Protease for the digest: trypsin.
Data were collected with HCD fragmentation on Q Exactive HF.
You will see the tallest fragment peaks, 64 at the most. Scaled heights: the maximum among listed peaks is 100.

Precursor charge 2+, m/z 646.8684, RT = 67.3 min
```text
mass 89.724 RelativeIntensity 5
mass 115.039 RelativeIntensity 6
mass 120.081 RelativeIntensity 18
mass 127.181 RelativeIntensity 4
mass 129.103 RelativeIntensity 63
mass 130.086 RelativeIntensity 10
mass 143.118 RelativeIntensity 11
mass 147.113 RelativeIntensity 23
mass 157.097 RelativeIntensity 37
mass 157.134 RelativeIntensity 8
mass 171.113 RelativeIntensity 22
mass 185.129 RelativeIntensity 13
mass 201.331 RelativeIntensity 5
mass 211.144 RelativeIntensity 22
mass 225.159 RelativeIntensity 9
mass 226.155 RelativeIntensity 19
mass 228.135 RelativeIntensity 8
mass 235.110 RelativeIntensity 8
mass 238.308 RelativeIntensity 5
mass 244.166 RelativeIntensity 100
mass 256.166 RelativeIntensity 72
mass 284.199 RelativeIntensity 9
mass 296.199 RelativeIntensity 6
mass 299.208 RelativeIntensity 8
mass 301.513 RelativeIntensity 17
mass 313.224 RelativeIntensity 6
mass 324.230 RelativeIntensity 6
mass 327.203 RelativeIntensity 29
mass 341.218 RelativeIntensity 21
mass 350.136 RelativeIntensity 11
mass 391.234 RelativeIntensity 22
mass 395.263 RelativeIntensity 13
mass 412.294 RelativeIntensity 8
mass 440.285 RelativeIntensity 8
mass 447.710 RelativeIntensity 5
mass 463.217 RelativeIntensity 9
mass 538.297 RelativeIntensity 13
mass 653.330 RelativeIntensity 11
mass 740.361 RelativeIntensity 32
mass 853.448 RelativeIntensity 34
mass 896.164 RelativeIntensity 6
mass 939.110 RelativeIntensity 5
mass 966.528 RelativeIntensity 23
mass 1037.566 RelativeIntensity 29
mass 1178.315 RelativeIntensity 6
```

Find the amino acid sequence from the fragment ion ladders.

Precursor neutral mass is 1291.722 Da (m/z 646.8684, charge state 2+).

Reading from the C-terminal end, the y series starts at water plus a proton (19.018):
y1 147.113: +128.095 = K
y2 244.166: +97.053 = P
y3 391.234: +147.068 = F
y4 538.297: +147.063 = F
y5 653.330: +115.033 = D
y6 740.361: +87.031 = S
y7 853.448: +113.087 = L/I
y8 966.528: +113.080 = L/I
y9 1037.566: +71.038 = A
Delta mass, final y ion to intact peptide (MH+): 255.16 = perhaps R + V (order unknown)

b ions, from the N-terminus, starting at a proton (1.007):
b? 157.097: +156.090 = perhaps R, or G + V (order unknown)
b? 256.166: +99.069 = V
b? 327.203: +71.037 = A
b? 440.285: +113.082 = L/I

These singly charged ions give only part of the sequence: [gap 156.090]VALLSDFFPK. Any L could be I.

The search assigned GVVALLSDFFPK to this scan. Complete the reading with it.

156.090 Da is GV, whose residues add up to 156.090.
The whole peptide comes to 1291.718 Da, against 1291.722 measured.

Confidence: 99%
Explained peaks: 120.08 imm. F, 129.10 a2, 130.09 y1-NH3, 143.12 int(VA-CO), 147.11 y1, 157.10 b2, 157.13 int(AL-CO), 171.11 int(VA), 185.13 int(AL), 226.16 y2-H2O, 244.17 y2, 256.17 b3, 284.20 int(VAL), 299.21 a4, 327.20 b4, 350.14 int(SDF), 391.23 y3, 412.29 a5, 440.29 b5, 463.22 int(LSDF), 538.30 y4, 653.33 y5, 740.36 y6, 853.45 y7, 966.53 y8, 1037.57 y9